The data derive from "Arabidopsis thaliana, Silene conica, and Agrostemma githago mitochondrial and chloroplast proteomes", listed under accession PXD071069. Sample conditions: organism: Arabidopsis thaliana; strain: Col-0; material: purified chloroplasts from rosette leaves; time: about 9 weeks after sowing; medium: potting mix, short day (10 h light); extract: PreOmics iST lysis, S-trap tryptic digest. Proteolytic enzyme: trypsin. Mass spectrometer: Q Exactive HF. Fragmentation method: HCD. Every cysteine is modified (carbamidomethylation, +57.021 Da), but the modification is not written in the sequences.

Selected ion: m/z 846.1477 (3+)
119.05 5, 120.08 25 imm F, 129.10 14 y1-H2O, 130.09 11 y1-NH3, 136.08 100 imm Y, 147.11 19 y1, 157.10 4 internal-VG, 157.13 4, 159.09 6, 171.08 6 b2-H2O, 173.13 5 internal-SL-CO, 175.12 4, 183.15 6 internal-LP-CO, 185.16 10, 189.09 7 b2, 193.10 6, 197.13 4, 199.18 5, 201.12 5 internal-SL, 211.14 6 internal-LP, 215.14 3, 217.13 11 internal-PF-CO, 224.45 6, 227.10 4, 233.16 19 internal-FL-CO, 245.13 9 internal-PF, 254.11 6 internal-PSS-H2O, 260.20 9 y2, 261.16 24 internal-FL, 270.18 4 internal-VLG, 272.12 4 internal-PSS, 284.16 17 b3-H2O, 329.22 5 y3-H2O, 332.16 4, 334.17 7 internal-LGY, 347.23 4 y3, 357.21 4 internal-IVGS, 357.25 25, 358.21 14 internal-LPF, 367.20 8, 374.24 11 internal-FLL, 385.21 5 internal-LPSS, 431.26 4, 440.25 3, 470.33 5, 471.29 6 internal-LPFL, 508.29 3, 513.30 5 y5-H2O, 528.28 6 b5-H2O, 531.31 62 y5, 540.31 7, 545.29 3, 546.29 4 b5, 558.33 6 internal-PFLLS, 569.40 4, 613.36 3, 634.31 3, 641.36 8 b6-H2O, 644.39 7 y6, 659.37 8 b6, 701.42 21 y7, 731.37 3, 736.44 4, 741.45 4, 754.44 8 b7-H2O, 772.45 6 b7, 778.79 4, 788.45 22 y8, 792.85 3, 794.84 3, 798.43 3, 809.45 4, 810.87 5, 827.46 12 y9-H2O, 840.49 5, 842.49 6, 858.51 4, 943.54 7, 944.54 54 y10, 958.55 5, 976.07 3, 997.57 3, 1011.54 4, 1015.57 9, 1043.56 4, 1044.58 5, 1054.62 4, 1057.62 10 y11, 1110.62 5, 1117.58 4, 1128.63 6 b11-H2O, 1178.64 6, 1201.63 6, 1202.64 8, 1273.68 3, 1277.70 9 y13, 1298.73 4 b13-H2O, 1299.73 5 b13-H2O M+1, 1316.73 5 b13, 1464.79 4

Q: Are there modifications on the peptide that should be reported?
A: No modification to report.

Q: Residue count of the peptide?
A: 25 residues long.

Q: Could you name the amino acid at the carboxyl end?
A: K, lysine.

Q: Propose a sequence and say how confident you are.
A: TSLPFLLSSTVLGYIVGSGLPSSIK
Confidence: 99%